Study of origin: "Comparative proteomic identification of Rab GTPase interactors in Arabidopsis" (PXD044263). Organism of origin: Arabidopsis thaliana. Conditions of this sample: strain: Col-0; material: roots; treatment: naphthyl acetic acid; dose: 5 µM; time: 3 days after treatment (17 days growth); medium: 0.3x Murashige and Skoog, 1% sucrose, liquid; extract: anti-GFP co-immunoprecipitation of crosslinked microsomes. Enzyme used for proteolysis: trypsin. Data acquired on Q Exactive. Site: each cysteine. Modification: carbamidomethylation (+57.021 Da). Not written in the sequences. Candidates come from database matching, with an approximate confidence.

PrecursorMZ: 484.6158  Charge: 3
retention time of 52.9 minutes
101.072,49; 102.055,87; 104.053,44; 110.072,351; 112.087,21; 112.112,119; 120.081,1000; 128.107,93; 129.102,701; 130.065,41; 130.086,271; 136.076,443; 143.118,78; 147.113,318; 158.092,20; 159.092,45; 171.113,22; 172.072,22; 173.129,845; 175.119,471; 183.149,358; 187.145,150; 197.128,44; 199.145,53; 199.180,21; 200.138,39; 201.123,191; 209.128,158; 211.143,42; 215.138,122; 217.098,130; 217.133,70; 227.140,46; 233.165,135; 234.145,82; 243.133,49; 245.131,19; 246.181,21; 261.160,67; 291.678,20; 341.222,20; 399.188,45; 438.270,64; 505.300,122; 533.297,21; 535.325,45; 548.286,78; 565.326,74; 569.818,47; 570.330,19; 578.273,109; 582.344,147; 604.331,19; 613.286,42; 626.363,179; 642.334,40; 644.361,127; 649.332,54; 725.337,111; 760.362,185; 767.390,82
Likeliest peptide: SILEAGSVLPPGRR - 90%
Molecular formula: C63H110N20O19 | Calculated mass: 1450.8256 Da | Share of listed intensity explained: 26% | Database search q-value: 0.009 | Measured neutral mass: 1450.826 Da | Residues whose order the peaks leave open: S1-I2, A5-L9, P10-R13
Annotation: 175.119: y1; 582.344: y5; 291.678: y5++; 505.300: y10++; 569.818: y11++; 626.363: y12++; 201.123: b2; 158.092: y1-NH3; 565.326: y5-NH3; 173.129: a2; 102.055: Imm-E; 112.087: Imm-R-NH3